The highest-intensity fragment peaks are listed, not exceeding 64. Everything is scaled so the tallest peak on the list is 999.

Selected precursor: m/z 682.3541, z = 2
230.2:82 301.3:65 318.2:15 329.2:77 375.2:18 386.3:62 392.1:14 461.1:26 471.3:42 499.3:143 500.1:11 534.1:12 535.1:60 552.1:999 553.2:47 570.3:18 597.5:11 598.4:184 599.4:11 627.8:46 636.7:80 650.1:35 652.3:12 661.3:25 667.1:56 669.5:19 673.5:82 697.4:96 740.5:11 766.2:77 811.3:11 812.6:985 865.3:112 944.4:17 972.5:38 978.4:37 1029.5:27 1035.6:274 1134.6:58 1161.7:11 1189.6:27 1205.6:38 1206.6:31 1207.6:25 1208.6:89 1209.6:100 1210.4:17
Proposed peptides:
1. [TMT6plex]-VGLVVDC[Carbamidomethyl]GC[Carbamidomethyl]R (confidence 99%)
Calculated mass: 1362.6951 Da; Precursor error: -1.1 ppm; Cleavages seen: 9 of 9; From protein: RING-type domain-containing protein (PAPYR_2627, A0ABQ8UUW8); Order taken from the database: none
Matched peaks: 552.1 = y4+; 812.6 = b6+; 1035.6 = y9+; 598.4 = b4+; 499.3 = b3+; 865.3 = y7+; 697.4 = b5+; 673.5 = prec-H2O++; 329.2 = b1+; 766.2 = y6+; 301.3 = a1+; 386.3 = b2+; 535.1 = y4-NH3+; 667.1 = y5+; 553.2 = y4+ isotope; 471.3 = a3+; 972.5 = b7+; 978.4 = y8+; 650.1 = y5-NH3+; 1189.6 = b9+; 1029.5 = b8+; 392.1 = y3+; 534.1 = y4-H2O+; 500.1 = b3+ isotope; 599.4 = b4+ isotope

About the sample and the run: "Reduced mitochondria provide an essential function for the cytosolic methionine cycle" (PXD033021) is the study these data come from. The sample derives from Paratrimastix pyriformis. The study maps the subcellular proteome of the free-living anaerobic flagellate Paratrimastix pyriformis, which has reduced mitochondria, using LOPIT. Differential centrifugation fractions were TMT-labelled, pooled into one multiplex and split into high-pH reversed-phase fractions, to assign proteins to organelles including those of one-carbon folate metabolism. Conditions of this sample: material: cells; tmt channels: differential centrifugation subcellular fractions (LOPIT). Cleavage enzyme: trypsin. For these measurements the instrument was Orbitrap Fusion and fragmentation was done by CID. Fragments were measured at unit resolution, so match them within 0.5 m/z.